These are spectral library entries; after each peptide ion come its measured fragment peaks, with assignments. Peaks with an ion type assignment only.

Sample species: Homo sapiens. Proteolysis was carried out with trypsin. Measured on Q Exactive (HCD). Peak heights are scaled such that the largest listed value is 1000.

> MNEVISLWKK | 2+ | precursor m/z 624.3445
102.055  95 E immonium / 104.053  460 M immonium / 129.102  1000 y1-H2O / 130.086  115 y1-NH3 / 147.113  185 y1 / 159.091  167 W immonium / 201.123  135 internal IS / 216.097  59 internal NE-CO
229.064  122 b2-NH3 / 244.093  164 internal NE / 246.090  378 b2 / 275.207  167 y2 / 315.181  105 internal WK / 343.160  104 internal NEV / 375.133  398 b3 / 461.287  168 y3
474.201  62 b4 / 558.824  80 y9 2+ / 574.369  59 y4 / 661.402  309 y5 / 774.486  571 y6 / 873.554  295 y7 / 1002.597  314 y8 / 1116.641  186 y9
Confidence in the match: 99%

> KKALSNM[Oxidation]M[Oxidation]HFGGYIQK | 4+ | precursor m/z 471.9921
101.071  261 Q immonium / 110.071  253 H immonium / 120.081  462 F immonium / 129.102  1000 b2 2+ / 130.086  307 y1-NH3 / 136.076  450 Y immonium / 147.113  447 y1 / 257.161  258 y2-H2O
258.145  419 y2-NH3 / 275.171  242 y2 / 388.255  151 y3 / 475.245  80 y8 2+ / 608.342  80 y5 / 665.361  286 y6 / 812.428  142 y7
Confidence in the match: 99%

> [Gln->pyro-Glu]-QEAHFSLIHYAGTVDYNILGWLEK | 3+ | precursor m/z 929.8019
110.072  1000 H immonium / 120.081  714 F immonium / 129.102  488 y1-H2O / 130.086  192 y1-NH3 / 136.076  524 Y immonium / 147.113  327 y1 / 159.092  193 W immonium / 258.144  191 y2-H2O
421.182  118 a4 / 449.177  334 b4 / 523.756  911 b9 2+ / 596.245  217 b5 / 605.288  312 b10 2+ / 632.341  366 y5 / 640.808  177 b11 2+ / 669.320  125 b12 2+
710.836  241 b13-H2O 2+ / 711.335  250 b13-H2O 2+ iso1 / 745.423  337 y6 / 778.351  213 b7-H2O / 796.362  334 b7 / 826.889  243 b15 2+ / 909.443  629 b8 / 1250.639  246 y10
1507.774  218 y13 / 1578.817  218 y14
Confidence in the match: 99%